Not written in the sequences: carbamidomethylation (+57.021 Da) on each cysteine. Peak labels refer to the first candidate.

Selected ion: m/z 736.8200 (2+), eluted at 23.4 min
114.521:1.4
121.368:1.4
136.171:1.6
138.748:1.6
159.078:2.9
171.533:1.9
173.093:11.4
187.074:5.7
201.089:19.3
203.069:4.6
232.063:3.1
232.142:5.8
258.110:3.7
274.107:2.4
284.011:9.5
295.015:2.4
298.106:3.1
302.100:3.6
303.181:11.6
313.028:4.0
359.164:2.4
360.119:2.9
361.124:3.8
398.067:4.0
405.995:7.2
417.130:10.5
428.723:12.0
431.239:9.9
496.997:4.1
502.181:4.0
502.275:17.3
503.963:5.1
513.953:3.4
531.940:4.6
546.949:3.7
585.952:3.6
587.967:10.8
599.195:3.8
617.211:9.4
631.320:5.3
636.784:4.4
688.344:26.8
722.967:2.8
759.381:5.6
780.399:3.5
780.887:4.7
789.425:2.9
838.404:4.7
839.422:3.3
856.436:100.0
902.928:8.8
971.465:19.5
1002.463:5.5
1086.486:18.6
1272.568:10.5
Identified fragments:
232.142 y2
303.181 y3
431.239 y4
502.275 y5
631.320 y6
688.344 y7
759.381 y8
856.436 y9
428.723 y9²⁺
971.465 y10
1086.486 y11
1272.568 y13
636.784 y13²⁺
201.089 b2
258.110 b3
502.181 b5
617.211 b6
839.422 y9-NH3
599.195 b6-H2O
173.093 a2
159.078 internal-EG-CO
187.074 internal-EG
302.100 internal-GED
417.130 internal-GEDD
Hits: {"AEGEDDPAGEAQAGR": "99%"}
Modified residues: none | Elemental formula: C57H89N19O27 | Calculated mass: 1471.6175 Da | Matched intensity: 72% | Bonds covered: 12 of 14 | Protein: RCC1 domain-containing protein 1 (RCCD1, A6NED2) | Protein positions: 119-133 | Protein's organism: Homo sapiens | Order taken from the database: A1-E2, G14-R15

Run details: Source species: Homo sapiens. The method of fragmentation was HCD.